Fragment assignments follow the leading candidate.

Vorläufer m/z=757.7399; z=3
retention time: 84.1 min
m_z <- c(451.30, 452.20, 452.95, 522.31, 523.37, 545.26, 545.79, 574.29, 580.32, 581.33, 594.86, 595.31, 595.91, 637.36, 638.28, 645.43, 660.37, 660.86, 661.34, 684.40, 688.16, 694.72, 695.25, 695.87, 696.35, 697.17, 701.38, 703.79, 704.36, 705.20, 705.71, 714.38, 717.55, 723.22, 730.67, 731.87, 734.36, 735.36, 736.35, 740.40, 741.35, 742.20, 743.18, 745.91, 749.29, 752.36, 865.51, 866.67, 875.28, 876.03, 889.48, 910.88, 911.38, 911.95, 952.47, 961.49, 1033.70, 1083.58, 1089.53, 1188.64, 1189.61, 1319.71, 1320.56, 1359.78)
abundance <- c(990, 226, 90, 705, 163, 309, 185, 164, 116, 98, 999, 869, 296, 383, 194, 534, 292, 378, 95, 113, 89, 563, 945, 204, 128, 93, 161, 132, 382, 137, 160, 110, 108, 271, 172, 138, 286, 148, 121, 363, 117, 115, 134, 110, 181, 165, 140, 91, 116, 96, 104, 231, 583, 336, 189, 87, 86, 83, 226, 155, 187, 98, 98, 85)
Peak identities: 451.30: y1, 452.20: y1 13C, 522.31: y2, 523.37: y2 13C, 545.26: b7++, 594.86: b8++, 637.36: y3, 638.28: y3 13C, 660.37: b9++, 704.36: b10++, 734.36: y4-H2O, 752.36: y4, 865.51: y5, 866.67: y5 13C, 889.48: b5, 911.38: b14++, 952.47: y6, 1083.58: y7, 1089.53: b7, 1188.64: b8, 1319.71: b9, 1320.56: b9 13C
Sequence: (+304.21)-ELDVQAEVMSIDDAK(+304.21)
Chance of being right: 99%
Formula: C85[13C]14H165N19[15N]4O34S
Theoretical neutral mass: 2270.1961 Da
Matched intensity: 44%
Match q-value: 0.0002
Protein match: Alanine--tRNA ligase (alaS, A0A291Q3J4)
Position in protein: 632-646
Order not fixed by the main ion series: E1-Q5, A6-E7

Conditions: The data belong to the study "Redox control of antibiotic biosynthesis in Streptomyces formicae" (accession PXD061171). The sample analysed here came from Streptomyces formicae. Recorded for this sample: material: whole-cell biomass; medium: SFM agar; time: 5 days growth. Protein cleavage by trypsin. Instrument = Orbitrap Eclipse; fragmentation = CID. Fragment masses are of low resolution, good to about 0.5 m/z.